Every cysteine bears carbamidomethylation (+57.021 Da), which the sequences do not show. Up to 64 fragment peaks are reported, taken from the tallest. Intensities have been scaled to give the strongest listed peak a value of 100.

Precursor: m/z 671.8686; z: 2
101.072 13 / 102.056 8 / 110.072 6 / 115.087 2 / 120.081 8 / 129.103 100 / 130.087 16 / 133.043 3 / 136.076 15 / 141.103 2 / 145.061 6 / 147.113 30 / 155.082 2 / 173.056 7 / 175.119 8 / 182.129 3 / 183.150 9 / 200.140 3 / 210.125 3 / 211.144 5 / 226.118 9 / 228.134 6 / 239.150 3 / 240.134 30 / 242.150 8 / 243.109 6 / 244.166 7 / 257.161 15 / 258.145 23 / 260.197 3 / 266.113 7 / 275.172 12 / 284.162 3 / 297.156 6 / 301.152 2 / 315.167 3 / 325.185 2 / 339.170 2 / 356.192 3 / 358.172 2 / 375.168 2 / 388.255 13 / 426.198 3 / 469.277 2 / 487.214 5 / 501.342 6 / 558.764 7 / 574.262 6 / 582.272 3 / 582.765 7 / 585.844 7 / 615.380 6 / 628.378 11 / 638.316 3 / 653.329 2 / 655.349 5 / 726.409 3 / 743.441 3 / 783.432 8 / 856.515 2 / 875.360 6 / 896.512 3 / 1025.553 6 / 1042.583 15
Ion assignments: y1 +K 147.113, y2 +Q 275.172, y3 +L 388.255, y4 +I 501.342, y5 +N 615.380, y6 +Q 743.441, y7 +I 856.515, y9 +GE 1042.583, y10^2+ +K 585.844, b1 +[Carbamyl]-E 173.056, b2 +K 301.152, b3 +G 358.172, b4 +E 487.214, y1-H2O 129.103, y1-NH3 130.087, y2-H2O 257.161, y2-NH3 258.145, y6-NH3 726.409, y9-NH3 1025.553, a1 145.061, int(KGE-H2O) 297.156, int(KGE) 315.167, int(IQN) 356.192, int(IQNI) 469.277, imm Q 101.072, imm E 102.056
Best candidate: [Carbamyl]-EKGEIQNILQK
Confidence: 99%
Monoisotopic mass: 1341.7252 Da
Protein match: Plasma kallikrein (KLKB1, P03952)
Location: 527-537
Species: Homo sapiens
Precursor neutral mass: 1341.723 Da
Order not shown by the fragments: none

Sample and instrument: The sample was obtained from Homo sapiens. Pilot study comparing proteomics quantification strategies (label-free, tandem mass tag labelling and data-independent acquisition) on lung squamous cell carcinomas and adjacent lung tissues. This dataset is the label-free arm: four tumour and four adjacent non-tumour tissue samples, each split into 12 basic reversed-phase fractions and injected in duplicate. Sample conditions: material: lung tissue; clinical group: adjacent non-tumor lung; method: label-free LC-MS/MS, Q Exactive, basic reversed-phase fractionation; fraction: bRPLC fraction 09. For digestion, trypsin was used. Frag. method: HCD.